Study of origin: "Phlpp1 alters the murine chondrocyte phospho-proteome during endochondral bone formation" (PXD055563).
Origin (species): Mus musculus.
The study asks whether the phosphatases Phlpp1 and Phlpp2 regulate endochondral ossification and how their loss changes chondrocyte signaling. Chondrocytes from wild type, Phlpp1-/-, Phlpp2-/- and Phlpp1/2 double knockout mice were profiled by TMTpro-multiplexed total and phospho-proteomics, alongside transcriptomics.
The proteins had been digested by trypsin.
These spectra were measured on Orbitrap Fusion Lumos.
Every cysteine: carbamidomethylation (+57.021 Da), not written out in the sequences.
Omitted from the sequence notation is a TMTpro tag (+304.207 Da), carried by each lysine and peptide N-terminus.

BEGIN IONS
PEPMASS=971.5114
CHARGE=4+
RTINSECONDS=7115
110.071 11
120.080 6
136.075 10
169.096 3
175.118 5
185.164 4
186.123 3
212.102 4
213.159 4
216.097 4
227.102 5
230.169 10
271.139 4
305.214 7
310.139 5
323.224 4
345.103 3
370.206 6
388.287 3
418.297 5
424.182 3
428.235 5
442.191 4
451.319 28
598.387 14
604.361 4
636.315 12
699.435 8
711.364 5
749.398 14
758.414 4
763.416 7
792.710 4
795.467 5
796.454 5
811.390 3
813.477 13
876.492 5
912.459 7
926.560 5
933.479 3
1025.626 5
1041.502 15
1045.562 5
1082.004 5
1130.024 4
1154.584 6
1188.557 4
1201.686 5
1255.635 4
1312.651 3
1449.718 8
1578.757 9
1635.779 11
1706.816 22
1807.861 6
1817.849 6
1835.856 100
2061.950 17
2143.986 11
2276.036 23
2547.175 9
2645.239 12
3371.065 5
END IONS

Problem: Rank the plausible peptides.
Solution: SEDIYEITGHEGAEPETNVGNVIVVLNTFK
Est. probability: 99%
Alternatives: none in contention

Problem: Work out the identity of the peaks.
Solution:
y1	451.32
y2	598.39
y3	699.44
y4	813.48
y5	926.56
y6	1025.63
b3	636.32
b4	749.40
b5	912.46
b6	1041.50
b7	1154.58
b8	1255.64
b9	1312.65
b10	1449.72
b11	1578.76
b12	1635.78
b13	1706.82
b14	1835.86
b16	2061.95
b17++	1082.00
b19++	1188.56
b21	2547.18
y4-H2O	795.47
y4-NH3	796.45
b14-H2O	1817.85
b18-H2O++	1130.02
a14	1807.86
int(VI-CO)	185.16
int(VI)	213.16
int(TN)	216.10
int(EP)	227.10
int(NVG)	271.14
int(VGNV)	370.21
int(PETN)	442.19
immonium H	110.07
immonium F	120.08
immonium Y	136.08
tag ion	305.21